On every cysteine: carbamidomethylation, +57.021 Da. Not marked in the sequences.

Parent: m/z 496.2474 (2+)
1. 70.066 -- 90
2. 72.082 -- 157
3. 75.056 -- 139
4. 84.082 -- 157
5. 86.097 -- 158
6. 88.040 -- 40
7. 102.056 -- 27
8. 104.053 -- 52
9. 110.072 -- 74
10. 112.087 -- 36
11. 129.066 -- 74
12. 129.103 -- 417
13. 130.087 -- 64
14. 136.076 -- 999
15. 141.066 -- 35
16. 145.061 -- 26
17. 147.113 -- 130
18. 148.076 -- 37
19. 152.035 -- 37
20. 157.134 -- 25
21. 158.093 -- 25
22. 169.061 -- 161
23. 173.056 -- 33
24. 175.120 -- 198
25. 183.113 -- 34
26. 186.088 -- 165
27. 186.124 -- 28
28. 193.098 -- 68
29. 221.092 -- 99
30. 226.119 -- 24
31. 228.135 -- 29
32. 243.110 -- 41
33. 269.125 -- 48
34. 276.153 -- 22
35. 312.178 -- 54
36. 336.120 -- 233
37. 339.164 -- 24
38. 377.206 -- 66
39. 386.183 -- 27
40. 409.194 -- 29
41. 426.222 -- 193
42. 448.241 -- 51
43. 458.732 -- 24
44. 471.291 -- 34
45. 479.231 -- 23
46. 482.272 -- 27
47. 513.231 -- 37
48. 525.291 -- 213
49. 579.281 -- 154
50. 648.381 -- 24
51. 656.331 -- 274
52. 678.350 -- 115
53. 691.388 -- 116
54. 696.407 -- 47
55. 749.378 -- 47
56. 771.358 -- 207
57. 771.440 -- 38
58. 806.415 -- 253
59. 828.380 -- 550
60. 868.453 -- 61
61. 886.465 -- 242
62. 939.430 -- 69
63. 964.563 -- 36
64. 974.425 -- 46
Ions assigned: 147.113 (y(1)) | 276.153 (y(2)) | 377.206 (y(3)) | 448.241 (y(4)) | 579.281 (y(5)) | 678.350 (y(6)) | 806.415 (y(8)) | 186.088 (b(2)) | 243.110 (b(3)) | 129.103 (y(1)-H2O) | 130.087 (y(1)-NH3) | 458.732 (y(9)-H2O++) | 169.061 (b(2)-NH3) | 158.093 (a(2)) | 228.135 (internal-GAV) | 72.082 (immonium V) | 84.082 (immonium K-NH3) | 102.056 (immonium E) | 104.053 (immonium M)
ID: GQGAVMATEK
ID confidence: confident, 99%
Theoretical neutral mass: 990.4804 Da
Intensity explained: 30%
Backbone bonds with an ion: 8 of 9
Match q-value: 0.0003
Order not fixed by the main ion series: G1-Q2

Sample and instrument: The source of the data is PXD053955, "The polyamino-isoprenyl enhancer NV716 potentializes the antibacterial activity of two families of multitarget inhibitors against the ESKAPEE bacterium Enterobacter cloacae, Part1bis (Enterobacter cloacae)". The biological material was derived from Enterobacter cloacae. Sample details: strain: ATCC 23355; material: cell lysate; extract: streptavidin enrichment of click-labelled proteins. Protease used: trypsin. MS instrument: Q Exactive Plus. The software merged each recognised isotope cluster into one peak at charge 1.